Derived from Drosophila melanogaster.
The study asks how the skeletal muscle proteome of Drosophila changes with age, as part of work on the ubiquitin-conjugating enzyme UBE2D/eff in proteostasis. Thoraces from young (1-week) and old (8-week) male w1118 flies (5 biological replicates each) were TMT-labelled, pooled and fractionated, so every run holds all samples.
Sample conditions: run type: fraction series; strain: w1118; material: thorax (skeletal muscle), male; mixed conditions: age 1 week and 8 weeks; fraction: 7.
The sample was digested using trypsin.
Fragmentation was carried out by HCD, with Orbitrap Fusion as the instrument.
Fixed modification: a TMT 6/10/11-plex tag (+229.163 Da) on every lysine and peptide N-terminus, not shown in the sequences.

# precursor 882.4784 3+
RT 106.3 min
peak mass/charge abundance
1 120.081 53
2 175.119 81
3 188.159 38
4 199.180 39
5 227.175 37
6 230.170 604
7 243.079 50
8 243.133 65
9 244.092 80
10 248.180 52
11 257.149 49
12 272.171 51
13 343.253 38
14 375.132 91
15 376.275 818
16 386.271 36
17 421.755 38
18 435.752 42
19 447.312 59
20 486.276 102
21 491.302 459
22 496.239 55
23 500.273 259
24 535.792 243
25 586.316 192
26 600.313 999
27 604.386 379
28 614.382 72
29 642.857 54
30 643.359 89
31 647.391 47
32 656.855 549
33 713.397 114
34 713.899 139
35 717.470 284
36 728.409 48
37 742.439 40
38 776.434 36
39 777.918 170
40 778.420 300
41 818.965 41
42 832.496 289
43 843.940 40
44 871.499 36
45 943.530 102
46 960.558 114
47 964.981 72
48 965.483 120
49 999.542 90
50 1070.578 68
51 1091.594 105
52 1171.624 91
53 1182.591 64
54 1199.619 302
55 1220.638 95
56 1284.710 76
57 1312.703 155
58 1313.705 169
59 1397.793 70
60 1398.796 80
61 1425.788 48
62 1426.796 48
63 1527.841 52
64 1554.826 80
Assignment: RVEQQEAELIEMQDLLDK
Conf.: almost certain, 99%
Modified residues: only the fixed ones
Elemental formula: C108[13C]8H195N27[15N]2O38S
Error: -0.5 ppm
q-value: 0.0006
Observed mass: 2644.413 Da
Annotation: [(376.275, "y1 +K"), (491.302, "y2 +D"), (604.386, "y3 +L"), (717.470, "y4 +L"), (832.496, "y5 +D"), (960.558, "y6 +Q"), (1091.594, "y7 +M"), (1220.638, "y8 +E"), (386.271, "b1 +R"), (614.382, "b3 +VE"), (742.439, "b4 +Q"), (435.752, "b5²⁺ +Q"), (999.542, "b6 +E"), (500.273, "b6²⁺"), (1070.578, "b7 +A"), (535.792, "b7²⁺"), (1199.619, "b8 +E"), (600.313, "b8²⁺"), (1312.703, "b9 +L"), (656.855, "b9²⁺"), (1425.788, "b10 +I"), (713.397, "b10²⁺"), (1554.826, "b11 +E"), (777.918, "b11²⁺"), (964.981, "b14²⁺ +MQD"), (943.530, "y6-NH3"), (1182.591, "b8-NH3"), (1171.624, "a8"), (1284.710, "a9"), (1397.793, "a10"), (199.180, "LI-CO internal"), (227.175, "LI internal"), (243.133, "EL internal"), (244.092, "QD internal"), (375.132, "MQD internal"), (230.170, "cleaved tag"), (713.899, "b10²⁺+i"), (778.420, "b11²⁺+i"), (965.483, "b14²⁺+i"), (1313.705, "b9+i"), (1398.796, "a10+i"), (1426.796, "b10+i")]